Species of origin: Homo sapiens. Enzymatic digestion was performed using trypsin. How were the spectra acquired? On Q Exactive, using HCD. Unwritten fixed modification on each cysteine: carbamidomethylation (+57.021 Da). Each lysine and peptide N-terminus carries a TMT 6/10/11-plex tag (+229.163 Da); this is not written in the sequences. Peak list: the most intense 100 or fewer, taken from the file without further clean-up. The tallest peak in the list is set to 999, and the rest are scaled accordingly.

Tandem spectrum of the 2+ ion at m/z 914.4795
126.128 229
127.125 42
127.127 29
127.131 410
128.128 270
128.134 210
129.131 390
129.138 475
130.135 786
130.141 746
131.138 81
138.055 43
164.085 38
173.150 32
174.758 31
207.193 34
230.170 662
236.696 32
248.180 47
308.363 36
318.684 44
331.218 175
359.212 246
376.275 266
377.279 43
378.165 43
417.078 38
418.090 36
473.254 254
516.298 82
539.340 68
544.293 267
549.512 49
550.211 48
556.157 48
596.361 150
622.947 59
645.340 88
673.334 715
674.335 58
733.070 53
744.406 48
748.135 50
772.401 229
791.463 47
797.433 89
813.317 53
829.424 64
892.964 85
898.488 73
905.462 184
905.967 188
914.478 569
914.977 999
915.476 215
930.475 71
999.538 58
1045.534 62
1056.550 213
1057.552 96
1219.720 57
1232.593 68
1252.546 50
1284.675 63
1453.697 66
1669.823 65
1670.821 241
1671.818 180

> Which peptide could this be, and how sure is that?
ENAEVGTTSNGYK
Assignment confidence: 99%

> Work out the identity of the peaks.
126.128 reporter
127.125 reporter
127.127 reporter
127.131 reporter
128.128 reporter
128.134 reporter
129.131 reporter
129.138 reporter
130.135 reporter
130.141 reporter
131.138 reporter
230.170 intact tag
331.218 a1
359.212 b1
376.275 y1
377.279 y1 isotope
473.254 b2
516.298 a3
539.340 y2
544.293 b3
596.361 y3
645.340 a4
673.334 b4
674.335 b4 isotope
744.406 a5
772.401 b5
797.433 y5
829.424 b6
898.488 y6
905.462 prec-H2O++
905.967 prec-H2O++ isotope
914.478 prec++
914.977 prec++ isotope
915.476 prec++ 2nd isotope
930.475 b7
999.538 y7
1056.550 y8
1057.552 y8 isotope
1232.593 b10
1284.675 y10

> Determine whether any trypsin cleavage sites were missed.
No, none.